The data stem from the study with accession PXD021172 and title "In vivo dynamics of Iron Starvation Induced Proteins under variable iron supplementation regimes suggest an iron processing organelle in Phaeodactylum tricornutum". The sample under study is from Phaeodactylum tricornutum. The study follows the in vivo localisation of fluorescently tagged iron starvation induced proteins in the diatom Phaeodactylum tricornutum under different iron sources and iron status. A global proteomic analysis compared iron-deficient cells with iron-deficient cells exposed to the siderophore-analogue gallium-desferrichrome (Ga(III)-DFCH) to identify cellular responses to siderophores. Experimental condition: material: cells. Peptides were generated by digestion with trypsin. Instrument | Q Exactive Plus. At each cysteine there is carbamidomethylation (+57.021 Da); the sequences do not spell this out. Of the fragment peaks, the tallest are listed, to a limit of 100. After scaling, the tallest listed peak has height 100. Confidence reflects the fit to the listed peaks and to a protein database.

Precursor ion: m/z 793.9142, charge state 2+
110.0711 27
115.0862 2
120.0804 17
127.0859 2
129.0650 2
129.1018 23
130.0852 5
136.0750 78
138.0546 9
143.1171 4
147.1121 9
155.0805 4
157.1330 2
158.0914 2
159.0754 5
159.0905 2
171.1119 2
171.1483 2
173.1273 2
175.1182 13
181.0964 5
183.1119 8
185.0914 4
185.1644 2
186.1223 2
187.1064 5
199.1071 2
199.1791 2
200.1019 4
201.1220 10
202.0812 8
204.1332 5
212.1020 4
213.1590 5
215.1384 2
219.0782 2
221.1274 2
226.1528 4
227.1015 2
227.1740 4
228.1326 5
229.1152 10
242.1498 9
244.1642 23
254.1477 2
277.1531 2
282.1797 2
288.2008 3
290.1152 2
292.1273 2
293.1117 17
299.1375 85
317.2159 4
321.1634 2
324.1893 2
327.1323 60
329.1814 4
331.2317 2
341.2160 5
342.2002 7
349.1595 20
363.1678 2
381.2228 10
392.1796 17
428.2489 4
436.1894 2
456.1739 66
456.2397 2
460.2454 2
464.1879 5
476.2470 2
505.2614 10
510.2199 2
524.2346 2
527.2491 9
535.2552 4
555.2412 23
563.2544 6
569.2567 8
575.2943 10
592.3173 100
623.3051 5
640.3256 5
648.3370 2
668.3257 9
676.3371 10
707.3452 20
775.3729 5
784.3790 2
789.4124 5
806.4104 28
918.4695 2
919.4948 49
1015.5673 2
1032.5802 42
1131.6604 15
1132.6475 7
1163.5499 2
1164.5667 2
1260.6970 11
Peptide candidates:
#1 YYEVILVDPNHPK, very high, 99%
Modified residues: none
Calculated monoisotopic mass: 1585.8140 Da
Matched intensity: 75%
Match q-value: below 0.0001
Neutral mass: 1585.814 Da
Order not shown by the fragments: P9-N10
Fragment ions:
y1: 147.1121
y2: 244.1642
y3: 381.2228
y5: 592.3173
y6: 707.3452
y7: 806.4104
y8: 919.4948
y9: 1032.5802
y11: 1260.6970
b2: 327.1323
b3: 456.1739
b4: 555.2412
b5: 668.3257
y1-H2O: 129.1018
y1-NH3: 130.0852
y2-H2O: 226.1528
y5-NH3: 575.2943
a2: 299.1375
a4: 527.2491
int VI-CO: 185.1644
int IL-CO: 199.1791
int EV-CO: 201.1220
int PN: 212.1020
int VI: 213.1590
int IL: 227.1740
int EV: 229.1152
int YE: 293.1117
int EVI-H2O: 324.1893
int EVI: 342.2002
int PNH: 349.1595
int YEV: 392.1796
int DPNH: 464.1879
int YEVI: 505.2614
imm H: 110.0711
imm Y: 136.0750